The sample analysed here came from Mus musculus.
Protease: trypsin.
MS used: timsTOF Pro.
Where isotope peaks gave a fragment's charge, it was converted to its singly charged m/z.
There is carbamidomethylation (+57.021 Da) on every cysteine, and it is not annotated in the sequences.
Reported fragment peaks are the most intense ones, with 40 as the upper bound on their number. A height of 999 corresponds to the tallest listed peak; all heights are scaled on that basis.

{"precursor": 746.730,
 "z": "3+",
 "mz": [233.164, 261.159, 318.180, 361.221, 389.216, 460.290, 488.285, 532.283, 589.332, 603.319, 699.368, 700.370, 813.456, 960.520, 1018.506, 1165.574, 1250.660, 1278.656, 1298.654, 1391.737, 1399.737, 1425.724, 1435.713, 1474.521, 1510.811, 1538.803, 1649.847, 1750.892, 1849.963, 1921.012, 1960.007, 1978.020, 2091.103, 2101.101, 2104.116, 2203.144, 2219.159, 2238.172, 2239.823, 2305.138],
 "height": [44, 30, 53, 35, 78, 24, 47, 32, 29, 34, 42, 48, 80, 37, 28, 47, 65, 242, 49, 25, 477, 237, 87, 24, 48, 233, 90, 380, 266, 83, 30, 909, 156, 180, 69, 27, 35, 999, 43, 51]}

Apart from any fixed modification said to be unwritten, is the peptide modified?
Modifications to report: none.

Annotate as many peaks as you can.
* 532.283 = y5
* 603.319 = y6 +A
* 700.370 = y7 +P
* 813.456 = y8 +I
* 960.520 = y9 +F
* 1298.654 = y13
* 1435.713 = y14 +H
* 1649.847 = y16 +LT
* 1750.892 = y17 +T
* 1849.963 = y18 +V
* 1921.012 = y19 +A
* 1978.020 = y20 +G
* 2091.103 = y21 +L
* 261.159 = b2 +FL
* 318.180 = b3 +G
* 389.216 = b4 +A
* 488.285 = b5 +V
* 589.332 = b6 +T
* 1278.656 = b13
* 1425.724 = b14 +F
* 1538.803 = b15 +I
* 1960.007 = y20-H2O
* 233.164 = a2
* 361.221 = a4
* 460.290 = a5
* 1250.660 = a13
* 1510.811 = a15
* 2238.172 = p

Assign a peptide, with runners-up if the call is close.
FLGAVTLTHSGGHFIPAAASQR
Certainty: 0.99

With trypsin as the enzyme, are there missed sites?
Zero.